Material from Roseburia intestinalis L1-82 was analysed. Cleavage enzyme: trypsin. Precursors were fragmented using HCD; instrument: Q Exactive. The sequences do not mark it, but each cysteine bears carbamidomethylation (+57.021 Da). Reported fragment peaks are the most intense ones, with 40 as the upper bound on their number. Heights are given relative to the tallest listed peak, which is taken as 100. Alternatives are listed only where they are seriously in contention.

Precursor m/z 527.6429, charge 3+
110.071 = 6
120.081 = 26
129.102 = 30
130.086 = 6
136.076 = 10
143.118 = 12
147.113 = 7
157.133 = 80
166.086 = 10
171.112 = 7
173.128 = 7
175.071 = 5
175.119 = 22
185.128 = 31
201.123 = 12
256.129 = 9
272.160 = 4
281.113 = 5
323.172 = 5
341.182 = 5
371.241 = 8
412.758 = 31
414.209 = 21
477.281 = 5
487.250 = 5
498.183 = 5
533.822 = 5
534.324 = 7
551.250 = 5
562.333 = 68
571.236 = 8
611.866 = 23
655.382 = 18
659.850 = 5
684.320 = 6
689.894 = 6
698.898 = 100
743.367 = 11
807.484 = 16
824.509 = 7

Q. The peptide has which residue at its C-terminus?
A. R, that is, arginine.

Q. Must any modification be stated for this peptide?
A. No, none.

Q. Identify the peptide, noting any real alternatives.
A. AISSVGLEPISRPVR (almost certain)

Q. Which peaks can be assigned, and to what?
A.
  143.12 GL-CO internal
  157.13 a2
  171.11 GL internal
  173.13 IS-CO internal
  175.07 SS internal
  175.12 y1
  185.13 b2
  201.12 IS internal
  272.16 b3
  341.18 b4-H2O
  371.24 y3
  412.76 y7^2+
  477.28 y8^2+
  533.82 y9^2+
  534.32 y9^2+ M+1
  562.33 y10^2+
  611.87 y11^2+
  655.38 y12^2+
  689.89 y13-H2O^2+
  698.90 y13^2+
  807.48 y7-NH3
  824.51 y7

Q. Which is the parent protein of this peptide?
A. Peptidase T (pepT, C7G962), residues 338 to 352.